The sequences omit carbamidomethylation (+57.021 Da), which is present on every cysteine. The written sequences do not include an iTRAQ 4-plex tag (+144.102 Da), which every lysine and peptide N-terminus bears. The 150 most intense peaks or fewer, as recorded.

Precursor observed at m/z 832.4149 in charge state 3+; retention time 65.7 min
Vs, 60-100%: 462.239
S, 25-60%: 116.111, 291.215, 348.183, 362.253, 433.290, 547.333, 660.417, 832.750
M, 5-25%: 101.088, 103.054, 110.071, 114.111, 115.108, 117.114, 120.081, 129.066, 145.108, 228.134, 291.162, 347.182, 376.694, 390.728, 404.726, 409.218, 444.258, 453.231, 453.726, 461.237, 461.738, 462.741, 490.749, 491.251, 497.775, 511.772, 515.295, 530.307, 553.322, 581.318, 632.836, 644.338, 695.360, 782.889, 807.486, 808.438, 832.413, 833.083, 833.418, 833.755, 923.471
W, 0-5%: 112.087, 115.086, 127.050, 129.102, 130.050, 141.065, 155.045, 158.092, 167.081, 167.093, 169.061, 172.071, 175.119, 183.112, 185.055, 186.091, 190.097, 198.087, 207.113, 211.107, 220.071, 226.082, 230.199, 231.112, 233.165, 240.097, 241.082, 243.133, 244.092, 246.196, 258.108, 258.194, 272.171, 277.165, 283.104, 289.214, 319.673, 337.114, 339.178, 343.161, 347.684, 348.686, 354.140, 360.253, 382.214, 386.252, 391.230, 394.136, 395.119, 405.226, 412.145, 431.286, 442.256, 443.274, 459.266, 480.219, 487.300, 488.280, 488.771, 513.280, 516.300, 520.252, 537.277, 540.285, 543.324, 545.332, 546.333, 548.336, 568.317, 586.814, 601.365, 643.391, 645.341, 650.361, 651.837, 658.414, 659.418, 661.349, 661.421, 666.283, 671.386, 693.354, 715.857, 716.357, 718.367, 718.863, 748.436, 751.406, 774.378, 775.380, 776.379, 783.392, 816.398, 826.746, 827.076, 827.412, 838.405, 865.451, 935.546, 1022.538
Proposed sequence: LQEEMLQREEAENTLQSFR, 0.90
Modified residues: only the fixed ones
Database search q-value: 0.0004
Measured neutral mass: 2494.223 Da
Order taken from the database: L6-R8, A11-E12, S17-F18
What each peak is: 116.11: tag reporter, 114.11: tag reporter, 120.08: imm. F, 115.11: tag reporter, 145.11: tag ion, 515.30: b3, 644.34: b4, 117.11: tag reporter, 409.22: y3, 832.41: parent+++, 537.28: y4, 175.12: y1, 258.19: b1, 775.38: b5, 645.34: b4 iso1, 716.36: b10++ iso1, 650.36: y5, 826.75: parent-NH3+++, 158.09: y1-NH3, 865.45: y7, 386.25: b2, 827.41: parent-NH3+++ iso2, 112.09: imm. R-NH3, 230.20: a1, 487.30: a3, 751.41: y6, 776.38: b5 iso1, 715.86: b10++, 516.30: b3 iso1, 827.08: parent-NH3+++ iso1, 520.25: y4-NH3, 586.81: b8++

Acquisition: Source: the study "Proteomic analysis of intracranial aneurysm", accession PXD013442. Derived from Homo sapiens. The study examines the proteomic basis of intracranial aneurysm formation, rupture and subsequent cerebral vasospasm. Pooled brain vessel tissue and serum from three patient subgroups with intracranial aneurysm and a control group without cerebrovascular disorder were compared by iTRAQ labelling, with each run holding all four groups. Conditions of this sample: material: brain vessel tissue; groups in itraq mix: control and three intracranial aneurysm subgroups (pooled). Protein cleavage by trypsin. Measured on LTQ Orbitrap (HCD).